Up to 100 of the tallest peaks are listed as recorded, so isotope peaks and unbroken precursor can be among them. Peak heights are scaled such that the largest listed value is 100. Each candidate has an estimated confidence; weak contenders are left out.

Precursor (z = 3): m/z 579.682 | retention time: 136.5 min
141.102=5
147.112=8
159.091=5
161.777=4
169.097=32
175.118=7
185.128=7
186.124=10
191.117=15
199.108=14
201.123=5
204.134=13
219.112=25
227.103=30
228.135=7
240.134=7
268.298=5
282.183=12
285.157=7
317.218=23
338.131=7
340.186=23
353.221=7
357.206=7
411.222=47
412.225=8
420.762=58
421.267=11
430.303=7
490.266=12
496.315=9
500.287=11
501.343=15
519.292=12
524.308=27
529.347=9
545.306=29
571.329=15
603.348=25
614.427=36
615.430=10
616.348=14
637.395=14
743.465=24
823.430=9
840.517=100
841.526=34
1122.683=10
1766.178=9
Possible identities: {"AFINVAPALPELAILGK": "99%"}
Chemical formula: C83H137N19O21
Intensity explained: 81%
Backbone bonds with an ion: 11 of 16
Species: Bdellovibrio bacteriovorus
Order not shown by the fragments: A1-F2, I3-V5, P7-L9
Explained peaks: 141.102 is internal AP-CO, 147.112 is y1, 169.097 is internal AP, 185.128 is internal AL, 186.124 is y2-H2O, 191.117 is a2, 199.108 is internal PE-CO, 204.134 is y2, 219.112 is b2, 227.103 is internal PE, 228.135 is internal IN, 240.134 is internal APA, 282.183 is internal PAL, 285.157 is internal NVA, 317.218 is y3, 340.186 is internal LPE, 353.221 is internal APAL, 411.222 is internal ALPE, 412.225 is internal ALPE 13C, 420.762 is y8(2+), 421.267 is y8(2+) 13C, 430.303 is y4, 501.343 is y5, 524.308 is internal PELAI, 545.306 is b5, 614.427 is y6, 615.430 is y6 13C, 616.348 is b6, 637.395 is y13-H2O(2+), 743.465 is y7, 840.517 is y8, 841.526 is y8 13C

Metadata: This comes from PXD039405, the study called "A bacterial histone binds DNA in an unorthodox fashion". The enzyme used for digestion was trypsin. The fragments were produced by HCD.